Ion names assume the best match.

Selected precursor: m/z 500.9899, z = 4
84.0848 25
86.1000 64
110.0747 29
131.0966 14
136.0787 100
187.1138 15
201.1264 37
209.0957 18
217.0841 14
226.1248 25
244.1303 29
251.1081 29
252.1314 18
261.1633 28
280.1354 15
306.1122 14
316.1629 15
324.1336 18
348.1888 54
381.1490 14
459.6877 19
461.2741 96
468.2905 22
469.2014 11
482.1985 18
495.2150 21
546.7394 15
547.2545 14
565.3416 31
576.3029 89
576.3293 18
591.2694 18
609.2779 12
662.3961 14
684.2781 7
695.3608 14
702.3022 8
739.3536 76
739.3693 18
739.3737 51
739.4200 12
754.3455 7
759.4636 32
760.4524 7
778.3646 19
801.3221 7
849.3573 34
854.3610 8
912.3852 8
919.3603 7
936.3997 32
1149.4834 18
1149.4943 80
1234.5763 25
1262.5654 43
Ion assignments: 348.19 = y3 | 461.27 = y4 | 576.30 = y5 | 739.37 = y6 | 482.20 = b5 | 849.36 = b8 | 546.74 = b11(2+) | 1149.49 = b12 | 1262.57 = b13 | 244.13 = y2-17 | 280.14 = y5-17(2+) | 702.30 = b7-18 | 459.69 = b9-18(2+) | 324.13 = internal HGE
Peptide candidates:
1) GTHGEHTESVGGIYDLSNK 0.90
PTMs: none
Theoretical neutral mass: 1999.9235 Da
Error: +3.5 ppm
Bonds covered: 8 of 18
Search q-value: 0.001

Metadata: Species sampled: Schistosoma haematobium. The sample: run type: fraction series; strain: Egyptian strain; extract: OFFGEL fraction, trypsin digest; fraction: 9. Protease used: trypsin. Instrument = TripleTOF 5600.